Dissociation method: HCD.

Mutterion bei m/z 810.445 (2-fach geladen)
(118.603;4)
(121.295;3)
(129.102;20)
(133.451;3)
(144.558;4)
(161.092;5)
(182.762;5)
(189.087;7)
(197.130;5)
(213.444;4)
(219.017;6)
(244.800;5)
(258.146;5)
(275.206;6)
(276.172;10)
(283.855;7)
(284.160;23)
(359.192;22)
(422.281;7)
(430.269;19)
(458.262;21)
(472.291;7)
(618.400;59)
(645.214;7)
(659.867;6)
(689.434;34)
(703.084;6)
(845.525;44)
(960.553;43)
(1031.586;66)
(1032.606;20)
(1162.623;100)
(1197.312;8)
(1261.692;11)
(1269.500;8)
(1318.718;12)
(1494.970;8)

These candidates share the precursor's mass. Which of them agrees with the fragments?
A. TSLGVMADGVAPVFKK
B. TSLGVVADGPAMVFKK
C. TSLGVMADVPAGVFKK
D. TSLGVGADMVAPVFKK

A. The matched b and y ions number 14 for A, 9 for B, 12 for C and 11 for D.

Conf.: 0.99
Annotation:
1162.623	y11
1031.586	y10
618.400	y5
845.525	y8
960.553	y9
689.434	y6
284.160	b3-H2O
359.192	b4
458.262	b5
129.102	y1-H2O
430.269	a5
1318.718	y13
1261.692	y12
276.172	internal-FK
422.281	y3
189.087	b2
472.291	internal-PVFK
659.867	y13^2
275.206	y2
258.146	internal-SLG
161.092	a2
197.130	internal-PV